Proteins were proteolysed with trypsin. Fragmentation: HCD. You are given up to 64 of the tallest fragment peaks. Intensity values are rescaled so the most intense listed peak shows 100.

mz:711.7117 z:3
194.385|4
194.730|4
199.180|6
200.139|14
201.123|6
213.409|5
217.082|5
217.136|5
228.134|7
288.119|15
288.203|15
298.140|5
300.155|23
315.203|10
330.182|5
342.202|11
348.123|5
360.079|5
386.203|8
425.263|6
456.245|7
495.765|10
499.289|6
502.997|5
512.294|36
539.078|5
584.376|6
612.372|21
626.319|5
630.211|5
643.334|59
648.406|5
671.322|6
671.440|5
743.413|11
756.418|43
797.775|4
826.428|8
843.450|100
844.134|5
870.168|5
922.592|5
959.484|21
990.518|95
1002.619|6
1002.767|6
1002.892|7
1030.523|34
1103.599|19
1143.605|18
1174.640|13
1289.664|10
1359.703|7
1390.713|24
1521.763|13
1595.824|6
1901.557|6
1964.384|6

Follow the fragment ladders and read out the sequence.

Precursor at m/z 711.7117 and 3+, hence neutral mass 2132.113 Da.

y series | from C-terminus | start H2O + H+ (19.018):
y2 288.203: +269.185 = a mass that would fit L/I + R
y3 425.263: +137.060 = H
y4 512.294: +87.031 = S
y5 643.334: +131.040 = M
y6 756.418: +113.084 = L/I
y7 843.450: +87.032 = S
y8 990.518: +147.068 = F
y9 1103.599: +113.081 = L/I
y10 1174.640: +71.041 = A
y11 1289.664: +115.024 = D
y12 1390.713: +101.049 = T
y13 1521.763: +131.050 = M
The last y ion falls 611.36 short of MH+, which corresponds to residues left unassigned

b series, N-terminal residue first, counted from a proton (1.007):
b2 200.139: +199.132 = a mass that would fit A + K
b? 386.203: +186.064 = a mass that would fit W, or A + D, or E + G
b? 499.289: +113.086 = L/I
b? 612.372: +113.083 = L/I
b? 743.413: +131.041 = M
b? 959.484: +216.071 = a mass that would fit D + T, or E + S
b? 1030.523: +71.039 = A
b? 1143.605: +113.082 = L/I

Result: <gap 199.132><gap 186.064>LLMTDALFSLMSH<gap 269.185>, incomplete where a mass is shown. Any L could be I.

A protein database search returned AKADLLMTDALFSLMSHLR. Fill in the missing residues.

199.132 = AK (calculated 199.132)
186.064 = AD (calculated 186.064)
269.185 = LR (calculated 269.185)
Peptide mass: 2132.112 Da (calculated).

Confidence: 99%
Fragment ions: 200.139 is b2; 201.123 is SL internal; 217.082 is TD internal; 288.119 is TDA internal; 288.203 is y2; 300.155 is ADL internal; 342.202 is DLL internal; 348.123 is MTD internal; 386.203 is b4; 425.263 is y3; 495.765 is y8 2+; 499.289 is b5; 512.294 is y4; 584.376 is a6; 612.372 is b6; 643.334 is y5; 743.413 is b7; 756.418 is y6; 826.428 is y7-NH3; 843.450 is y7; 959.484 is b9; 990.518 is y8; 1030.523 is b10; 1103.599 is y9; 1143.605 is b11; 1174.640 is y10; 1289.664 is y11; 1359.703 is b13-H2O; 1390.713 is y12; 1521.763 is y13